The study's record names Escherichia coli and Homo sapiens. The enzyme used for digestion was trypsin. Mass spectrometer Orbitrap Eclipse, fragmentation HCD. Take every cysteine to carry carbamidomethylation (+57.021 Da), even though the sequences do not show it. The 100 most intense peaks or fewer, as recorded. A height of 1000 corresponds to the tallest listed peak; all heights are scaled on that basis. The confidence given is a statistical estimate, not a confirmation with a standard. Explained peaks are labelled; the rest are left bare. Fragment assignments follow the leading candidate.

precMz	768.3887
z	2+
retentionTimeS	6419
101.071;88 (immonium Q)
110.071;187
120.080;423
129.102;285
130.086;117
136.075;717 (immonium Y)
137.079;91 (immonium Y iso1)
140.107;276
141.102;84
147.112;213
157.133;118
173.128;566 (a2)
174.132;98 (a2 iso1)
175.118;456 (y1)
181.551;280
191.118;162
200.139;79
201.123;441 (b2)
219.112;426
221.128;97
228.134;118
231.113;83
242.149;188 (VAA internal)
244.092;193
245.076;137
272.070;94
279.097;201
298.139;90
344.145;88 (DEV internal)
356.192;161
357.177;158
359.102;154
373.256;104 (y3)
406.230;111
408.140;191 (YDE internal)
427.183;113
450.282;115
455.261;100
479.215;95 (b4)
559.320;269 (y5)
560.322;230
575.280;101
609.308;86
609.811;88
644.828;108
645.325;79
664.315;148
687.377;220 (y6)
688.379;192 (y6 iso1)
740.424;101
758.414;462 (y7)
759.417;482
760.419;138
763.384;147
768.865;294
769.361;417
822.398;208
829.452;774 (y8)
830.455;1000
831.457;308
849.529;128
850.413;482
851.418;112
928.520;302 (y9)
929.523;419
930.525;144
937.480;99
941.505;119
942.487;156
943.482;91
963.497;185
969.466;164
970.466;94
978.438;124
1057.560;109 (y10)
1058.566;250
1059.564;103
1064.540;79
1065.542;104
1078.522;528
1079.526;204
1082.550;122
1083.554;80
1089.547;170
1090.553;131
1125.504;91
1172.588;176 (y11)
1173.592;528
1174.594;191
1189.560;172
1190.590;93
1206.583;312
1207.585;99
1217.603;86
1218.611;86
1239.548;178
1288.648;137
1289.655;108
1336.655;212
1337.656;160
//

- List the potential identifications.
    SLYDEVAAQGEVVR 99%

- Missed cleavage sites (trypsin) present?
  No site was missed.